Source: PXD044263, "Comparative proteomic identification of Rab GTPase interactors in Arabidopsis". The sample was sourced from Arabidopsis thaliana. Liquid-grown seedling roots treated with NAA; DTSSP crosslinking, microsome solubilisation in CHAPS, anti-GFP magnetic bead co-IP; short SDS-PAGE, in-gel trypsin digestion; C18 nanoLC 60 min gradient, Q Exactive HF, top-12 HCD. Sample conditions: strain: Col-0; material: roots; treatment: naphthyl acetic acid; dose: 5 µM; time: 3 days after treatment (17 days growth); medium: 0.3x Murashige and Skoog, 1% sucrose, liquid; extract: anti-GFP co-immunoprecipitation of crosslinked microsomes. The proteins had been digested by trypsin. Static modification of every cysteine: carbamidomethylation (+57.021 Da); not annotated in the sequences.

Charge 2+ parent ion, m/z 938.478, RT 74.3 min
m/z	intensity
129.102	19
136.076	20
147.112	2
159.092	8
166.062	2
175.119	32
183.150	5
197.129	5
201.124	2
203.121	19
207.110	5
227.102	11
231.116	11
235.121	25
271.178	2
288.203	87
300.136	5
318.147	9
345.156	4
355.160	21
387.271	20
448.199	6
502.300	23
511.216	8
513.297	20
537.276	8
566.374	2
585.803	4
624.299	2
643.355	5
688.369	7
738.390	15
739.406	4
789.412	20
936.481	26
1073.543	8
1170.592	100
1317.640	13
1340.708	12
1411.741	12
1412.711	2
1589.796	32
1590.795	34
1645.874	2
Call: MVSFAGLPHFTADDVLR
Estimated probability: 0.99
Modified residues: none | Elemental formula: C85H130N22O24S | Monoisotopic mass: 1874.9349 Da | Intensity explained: 63% | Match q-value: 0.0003
Assignments: 175.119: y1, 203.121: a2, 231.116: b2, 235.121: internal PH, 271.178: y2-NH3, 288.203: y2, 300.136: b3-H2O, 318.147: b3, 387.271: y3, 502.300: y4, 537.276: y9 2+, 585.803: y10 2+, 688.369: y6, 789.412: y7, 936.481: y8, 1073.543: y9, 1170.592: y10, 1340.708: y12, 1411.741: y13